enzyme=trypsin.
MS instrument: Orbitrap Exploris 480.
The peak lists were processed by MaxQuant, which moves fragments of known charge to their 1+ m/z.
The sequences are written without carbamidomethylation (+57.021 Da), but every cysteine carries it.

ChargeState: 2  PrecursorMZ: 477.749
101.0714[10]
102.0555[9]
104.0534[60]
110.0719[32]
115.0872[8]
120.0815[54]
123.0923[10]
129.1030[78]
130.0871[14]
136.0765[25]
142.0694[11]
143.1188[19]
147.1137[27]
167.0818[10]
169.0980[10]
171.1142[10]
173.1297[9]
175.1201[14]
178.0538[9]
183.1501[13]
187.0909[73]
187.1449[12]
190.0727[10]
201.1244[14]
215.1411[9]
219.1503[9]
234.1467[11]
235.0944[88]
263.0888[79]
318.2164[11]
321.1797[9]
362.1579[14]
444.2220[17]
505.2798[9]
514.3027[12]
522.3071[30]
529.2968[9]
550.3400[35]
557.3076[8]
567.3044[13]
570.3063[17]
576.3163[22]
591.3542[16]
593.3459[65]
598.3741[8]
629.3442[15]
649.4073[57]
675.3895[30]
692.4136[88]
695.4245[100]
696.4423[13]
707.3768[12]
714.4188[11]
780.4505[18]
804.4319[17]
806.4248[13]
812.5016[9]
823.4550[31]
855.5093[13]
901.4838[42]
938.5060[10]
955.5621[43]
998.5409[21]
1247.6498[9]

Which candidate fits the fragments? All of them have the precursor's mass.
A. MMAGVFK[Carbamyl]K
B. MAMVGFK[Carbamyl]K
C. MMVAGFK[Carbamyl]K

C, peptide MMVAGFK[Carbamyl]K. The b and y ion matches total 5 for A, 4 for B and 8 for C.

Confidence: 90%
Peak annotations: [(147.1137, "y1"), (318.2164, "y2"), (522.3071, "y4"), (593.3459, "y5"), (692.4136, "y6"), (823.4550, "y7"), (263.0888, "b2"), (362.1579, "b3"), (129.1030, "y1-H2O"), (130.0871, "y1-NH3"), (505.2798, "y4-NH3"), (576.3163, "y5-NH3"), (675.3895, "y6-NH3"), (806.4248, "y7-NH3"), (235.0944, "a2"), (143.1188, "int(VA-CO)"), (171.1142, "int(VA)"), (104.0534, "imm(M)"), (120.0815, "imm(F)")]